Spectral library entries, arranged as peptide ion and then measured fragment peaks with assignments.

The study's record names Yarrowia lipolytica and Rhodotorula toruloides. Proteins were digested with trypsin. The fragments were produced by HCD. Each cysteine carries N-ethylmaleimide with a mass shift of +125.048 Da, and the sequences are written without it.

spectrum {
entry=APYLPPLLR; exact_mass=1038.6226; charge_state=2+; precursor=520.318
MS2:
136.0746=9 immonium Y
141.1011=11 a2
169.0960=11 b2
175.1177=2 y1
178.3239=2
233.1273=5 PY-CO internal
249.1585=4 YL-CO internal
261.1221=11 PY internal
277.1537=1 YL internal
298.1986=12 y5^2
314.1494=2 b3-H2O
332.1593=25 b3
374.2062=11 PYL internal
417.2485=12 a4
445.2435=16 b4
484.7992=18 y8^2
489.7902=1
498.3387=5 y4
513.9147=1
578.3658=1 y5-NH3
595.3914=100 y5
669.3341=1
708.4755=19 y6
768.4026=2
807.4655=1
871.5381=27 y7
968.5875=2 y8
}
Match probability: 0.99

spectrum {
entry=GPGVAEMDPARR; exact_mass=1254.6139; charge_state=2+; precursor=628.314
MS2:
110.0703=9
159.0765=5
175.1177=24 y1
178.3169=25
192.7289=6
212.1021=8 b3
272.1344=7
283.1760=16 a4
311.1687=9 b4
427.1586=6
482.2837=11 y4-NH3
499.3090=100 y4
551.2764=11 y10^2
595.3022=7
610.2834=7
610.7979=11
619.3151=26
619.8006=7 precursor-NH3^2
739.3077=9 b8-H2O
745.3765=9 y6
757.3159=45 b8
804.5049=6
910.3560=16
945.4711=11
983.5103=8
}
Match probability: 0.99

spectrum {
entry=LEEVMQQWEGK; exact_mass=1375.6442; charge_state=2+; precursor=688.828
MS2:
110.0706=4
126.0556=3
129.1021=3 y1-H2O
147.1124=5 y1
178.3133=4
178.3296=3
183.1125=5
186.1232=3 y2-H2O
197.1275=3
201.1237=7 EV-CO internal
204.1341=26 y2
215.1161=4
215.1388=60 a2
215.1622=3
229.1171=4 EV internal
243.1337=80 b2
257.1245=3 QQ internal
259.0920=8 EE internal
260.1074=4 MQ internal
312.1557=3
315.1659=7 y3-H2O
333.1774=14 y3
340.1494=5 EEV-H2O internal
342.1459=3
344.1826=4 a3
358.1596=7 EEV internal
372.1767=52 b3
381.1886=5
388.1656=6 MQQ internal
443.2500=7 a4
444.1874=3 QWE internal
453.7126=4 y7^2
471.2446=17 b4
503.2202=3
519.2557=26 y4
566.7726=7
567.7661=3 y9^2
602.2885=10 b5
629.3031=4 y5-H2O
630.2906=8 y5-NH3
637.2665=3
647.3148=23 y5
670.3877=3
670.8196=4
679.3267=6
703.2937=4
730.3419=3 b6
757.3595=5 y6-H2O
758.3475=16 y6-NH3
775.3722=40 y6
802.3513=4
858.4049=3 b7
871.3770=4
882.3946=8
889.3870=4 y7-NH3
906.4125=100 y7
931.4224=3
988.4559=4 y8-NH3
995.4788=8
1005.4806=53 y8
1116.5087=11 y9-H2O
1134.5221=89 y9
1245.5469=7 y10-H2O
1263.5686=17 y10
}
Match probability: 0.99

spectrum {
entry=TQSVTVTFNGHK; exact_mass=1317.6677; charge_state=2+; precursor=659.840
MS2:
110.0702=10 immonium H
115.5771=3
119.0806=20
129.1017=6 y1-H2O
148.2013=5
148.2208=26
155.0921=4
159.1118=3
175.1185=5
178.3272=7
195.0753=13
202.1176=5 a2
212.1015=5 b2-H2O
214.1180=4
225.0964=14
230.0903=5
230.1123=52 b2
248.5673=4
259.4003=4
269.4037=4
273.1090=5
285.1521=4
299.1330=18 b3-H2O
317.1450=15 b3
361.6610=4
370.2065=6
398.1984=15 b4-H2O
399.1656=7
455.2350=5 y4
499.2505=5 b5-H2O
513.2056=6
522.2654=5
545.2295=6
600.3105=7 y11-H2O^2
602.3036=11 y5
632.8067=6
633.3197=5
642.3311=7
650.3232=13
650.8231=16
703.3509=31 y6
802.4184=20 y7
805.4203=10
806.4240=13
885.4550=6 y8-H2O
903.4659=72 y8
931.4556=6
1002.5328=26 y9
1006.5336=4
1071.5594=11 y10-H2O
1072.5409=7 y10-NH3
1089.5658=100 y10
1092.5648=8
1093.5726=16
}
Match probability: 0.99

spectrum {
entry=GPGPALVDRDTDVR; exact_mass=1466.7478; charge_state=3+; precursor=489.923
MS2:
110.0713=2
120.0801=4
127.0860=25 a2
143.1172=6
155.0684=1
155.0810=15 b2
169.0971=2 PA internal
171.1480=2
175.1182=6 y1
178.3237=2
185.1636=3
194.0919=2 b3-H2O
212.1026=6 b3
226.1178=2 GPA internal
230.1138=2
258.1084=1
274.1869=64 y2
283.1515=1
381.1979=3 y6^2
387.6958=2
419.5576=17 y11^3
438.5650=4 y12^3
438.7086=1 y7^2
470.9160=22 y13^3
472.2076=1
474.2442=3
476.2640=2
478.2425=1
480.7307=4
483.9198=38 precursor-H2O^3
488.2433=5 y8^2
492.2420=3
544.7892=9 y9^2
564.1978=1
569.2808=6
580.3029=19 y10^2
588.7864=16 b12-H2O^2
595.6078=3
597.7910=5 b12^2
605.2728=2
628.8335=34 y11^2
635.3220=3
648.3343=2 y12-H2O^2
648.8312=2 y12-NH3^2
657.3441=100 y12^2
662.3458=2
690.8482=3
691.3101=1
696.3091=2
702.3024=4
704.3378=2
736.3652=5
752.3473=2
777.8213=2
780.3951=3
786.8239=2
814.3369=2
815.3867=4
824.4285=2
859.3948=2 y7-NH3
886.4255=6
983.4786=13
1040.4978=31
1107.4979=2
}
Match probability: 0.99

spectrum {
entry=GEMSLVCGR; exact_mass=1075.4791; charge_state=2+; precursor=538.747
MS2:
110.0704=16
117.0651=6
120.0798=14
129.0655=5
129.1013=19
130.0849=8
136.0747=13
141.0649=10
147.1116=22
159.0753=19 a2
173.1272=9
175.1178=10 y1
178.3128=5
187.0702=26 b2
196.1435=18
197.1274=24
201.1215=5
213.0861=8
214.1540=28
219.0789=8
224.1373=6
225.1228=5
240.1339=6
242.1495=7
260.1950=6
262.1490=8
266.1510=6
284.1612=6
292.6784=11
314.1526=8
318.1126=6 b3
347.2276=9
351.1660=7
369.1747=10
436.2560=6
439.1471=9
445.7129=8 y7^2
460.1972=25 y3
474.2741=9
476.2683=6
481.7458=14
487.2991=8
529.2974=100
559.2654=51 y4
577.3187=40
584.3505=14
599.3402=5
668.3791=7
668.8867=20
669.4415=9
672.3491=42 y5
690.4019=17
700.4528=6
711.3645=5
734.8404=15
759.3809=81 y6
777.4320=9
784.3676=5
798.4011=8
807.4489=5
834.4551=68
890.4213=44 y7
893.4802=5
947.5269=7
}
Match probability: 0.99